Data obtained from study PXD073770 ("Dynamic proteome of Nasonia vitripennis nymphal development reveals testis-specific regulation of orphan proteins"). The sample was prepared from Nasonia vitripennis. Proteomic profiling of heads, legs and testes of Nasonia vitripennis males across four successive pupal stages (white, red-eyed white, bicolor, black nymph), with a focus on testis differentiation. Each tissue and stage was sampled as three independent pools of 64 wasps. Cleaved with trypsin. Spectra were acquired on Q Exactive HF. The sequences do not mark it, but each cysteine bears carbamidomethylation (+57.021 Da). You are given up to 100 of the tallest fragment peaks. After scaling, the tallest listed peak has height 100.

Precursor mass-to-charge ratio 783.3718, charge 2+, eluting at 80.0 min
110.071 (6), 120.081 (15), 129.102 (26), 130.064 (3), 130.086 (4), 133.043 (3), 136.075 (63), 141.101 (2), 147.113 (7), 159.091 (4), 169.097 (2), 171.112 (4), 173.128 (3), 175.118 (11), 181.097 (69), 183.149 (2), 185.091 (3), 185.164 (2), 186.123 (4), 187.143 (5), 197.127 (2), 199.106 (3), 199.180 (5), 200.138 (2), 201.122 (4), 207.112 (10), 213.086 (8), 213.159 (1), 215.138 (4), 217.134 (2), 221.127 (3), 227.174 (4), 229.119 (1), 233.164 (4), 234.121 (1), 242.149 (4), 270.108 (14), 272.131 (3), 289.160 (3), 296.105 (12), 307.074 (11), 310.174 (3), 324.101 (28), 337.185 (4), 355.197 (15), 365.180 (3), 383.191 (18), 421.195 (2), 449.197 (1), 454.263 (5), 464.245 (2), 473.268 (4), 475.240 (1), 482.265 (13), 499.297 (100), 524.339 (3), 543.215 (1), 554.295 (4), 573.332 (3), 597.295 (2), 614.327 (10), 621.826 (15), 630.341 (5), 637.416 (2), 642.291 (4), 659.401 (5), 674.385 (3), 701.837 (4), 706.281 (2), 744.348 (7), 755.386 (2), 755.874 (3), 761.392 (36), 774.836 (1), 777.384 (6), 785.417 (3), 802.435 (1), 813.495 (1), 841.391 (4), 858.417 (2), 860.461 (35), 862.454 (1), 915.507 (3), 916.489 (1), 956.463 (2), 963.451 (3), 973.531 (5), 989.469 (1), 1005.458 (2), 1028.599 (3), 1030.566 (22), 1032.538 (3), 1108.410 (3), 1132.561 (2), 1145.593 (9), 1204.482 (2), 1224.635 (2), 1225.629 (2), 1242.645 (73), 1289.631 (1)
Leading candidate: YCPDGLVFDPLNR [firm]
Mods: only the fixed ones
Molecular formula: C70H104N18O21S
Explained intensity: 59%
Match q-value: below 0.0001
Protein match: Chitin-binding type-2 domain-containing protein (A0A7M6W8F9)
Measured neutral mass: 1564.729 Da
Stretches of unproven order: G5-L6, P10-L11
Labelled peaks:
y1: 175.12
y2: 289.16
y4: 499.30
y5: 614.33
y6: 761.39
y7: 860.46
y9: 1030.57
y10: 1145.59
y11: 1242.65
y11(2+): 621.83
y12(2+): 701.84
b2: 324.10
b6: 706.28
y5-17: 597.30
y11-18: 1224.64
y11-17: 1225.63
a2: 296.11
int(GL): 171.11
int(PD-28): 185.09
int(LV-28): 185.16
int(PD): 213.09
int(LV): 213.16
int(PDG): 270.11
int(PDGL): 383.19
imm. F: 120.08
imm. C(cam): 133.04
imm. Y: 136.08